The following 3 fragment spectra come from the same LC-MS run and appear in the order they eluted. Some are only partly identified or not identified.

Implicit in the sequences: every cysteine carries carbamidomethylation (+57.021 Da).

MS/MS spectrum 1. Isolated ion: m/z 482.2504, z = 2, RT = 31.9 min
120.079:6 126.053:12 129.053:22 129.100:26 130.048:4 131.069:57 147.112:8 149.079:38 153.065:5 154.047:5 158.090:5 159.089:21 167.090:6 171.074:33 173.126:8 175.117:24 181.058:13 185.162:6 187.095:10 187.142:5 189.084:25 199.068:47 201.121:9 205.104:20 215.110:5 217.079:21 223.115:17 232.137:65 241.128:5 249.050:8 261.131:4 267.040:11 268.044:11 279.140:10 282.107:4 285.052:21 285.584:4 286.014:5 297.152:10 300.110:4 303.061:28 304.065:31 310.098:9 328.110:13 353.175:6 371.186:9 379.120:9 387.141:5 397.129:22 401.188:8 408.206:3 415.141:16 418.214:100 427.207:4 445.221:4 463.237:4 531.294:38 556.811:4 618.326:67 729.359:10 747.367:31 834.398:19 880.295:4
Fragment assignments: no assignments
Putative peptide: no confident match

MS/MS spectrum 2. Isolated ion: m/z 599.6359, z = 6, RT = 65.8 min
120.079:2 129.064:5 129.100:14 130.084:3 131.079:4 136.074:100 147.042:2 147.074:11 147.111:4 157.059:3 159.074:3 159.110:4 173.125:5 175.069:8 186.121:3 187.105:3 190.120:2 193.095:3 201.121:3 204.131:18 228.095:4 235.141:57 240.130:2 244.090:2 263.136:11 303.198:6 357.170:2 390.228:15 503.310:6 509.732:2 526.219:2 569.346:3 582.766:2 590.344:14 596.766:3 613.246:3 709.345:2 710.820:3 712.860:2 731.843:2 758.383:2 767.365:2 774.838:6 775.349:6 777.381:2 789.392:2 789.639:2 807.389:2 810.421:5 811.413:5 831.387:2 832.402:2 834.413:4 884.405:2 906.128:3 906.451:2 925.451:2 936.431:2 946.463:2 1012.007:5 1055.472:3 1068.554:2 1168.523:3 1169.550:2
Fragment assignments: no assignments
Putative peptide: no confident match

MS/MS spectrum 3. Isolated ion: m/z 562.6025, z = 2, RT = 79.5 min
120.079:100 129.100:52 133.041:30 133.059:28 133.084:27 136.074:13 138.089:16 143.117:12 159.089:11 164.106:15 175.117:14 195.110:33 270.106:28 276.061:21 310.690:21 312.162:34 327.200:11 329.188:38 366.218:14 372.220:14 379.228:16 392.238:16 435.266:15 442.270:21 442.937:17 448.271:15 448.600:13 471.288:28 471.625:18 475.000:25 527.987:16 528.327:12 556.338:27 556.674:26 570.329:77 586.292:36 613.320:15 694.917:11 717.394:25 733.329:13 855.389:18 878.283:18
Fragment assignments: no assignments
Putative peptide: not identified

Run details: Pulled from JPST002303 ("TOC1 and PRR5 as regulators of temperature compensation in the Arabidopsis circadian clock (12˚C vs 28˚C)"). The specimen is from Arabidopsis thaliana. Proteolysis: trypsin. The instrument was Orbitrap Exploris 480, and the fragmentation method was HCD.